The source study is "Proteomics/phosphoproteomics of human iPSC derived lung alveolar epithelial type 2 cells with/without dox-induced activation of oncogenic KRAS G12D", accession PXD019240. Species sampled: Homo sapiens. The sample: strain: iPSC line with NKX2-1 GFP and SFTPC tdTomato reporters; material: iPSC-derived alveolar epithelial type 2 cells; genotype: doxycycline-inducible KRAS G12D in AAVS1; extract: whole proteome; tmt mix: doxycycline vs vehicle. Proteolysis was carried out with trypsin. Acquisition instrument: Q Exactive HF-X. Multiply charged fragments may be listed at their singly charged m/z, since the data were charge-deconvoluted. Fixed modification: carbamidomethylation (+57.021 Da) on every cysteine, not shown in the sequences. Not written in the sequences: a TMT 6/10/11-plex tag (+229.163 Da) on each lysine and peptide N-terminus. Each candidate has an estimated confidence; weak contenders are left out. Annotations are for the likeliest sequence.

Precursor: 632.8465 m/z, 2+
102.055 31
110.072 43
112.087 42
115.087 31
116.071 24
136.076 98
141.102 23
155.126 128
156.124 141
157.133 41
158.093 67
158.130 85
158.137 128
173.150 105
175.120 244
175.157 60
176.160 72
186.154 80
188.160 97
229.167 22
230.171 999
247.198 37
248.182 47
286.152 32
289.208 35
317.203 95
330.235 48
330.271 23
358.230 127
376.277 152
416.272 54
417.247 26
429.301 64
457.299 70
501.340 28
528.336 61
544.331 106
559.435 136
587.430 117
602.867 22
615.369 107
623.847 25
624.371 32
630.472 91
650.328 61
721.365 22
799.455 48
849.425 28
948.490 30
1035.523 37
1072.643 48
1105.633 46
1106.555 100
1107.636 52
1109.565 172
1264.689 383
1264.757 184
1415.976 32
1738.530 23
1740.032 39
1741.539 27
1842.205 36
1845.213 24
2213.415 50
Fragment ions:
175.120  y1
650.328  y5
849.425  y7
948.490  y8
317.203  b1
416.272  b2
615.369  b4
158.093  y1-NH3
286.152  y2-H2O
289.208  a1
623.847  precursor-H2O²⁺
1264.689  precursor
102.055  Imm-E
112.087  Imm-R-NH3
230.171  intact tag
Ranked matches:
- SVAQFQAER, 0.65
- SVQAFQAER, 0.25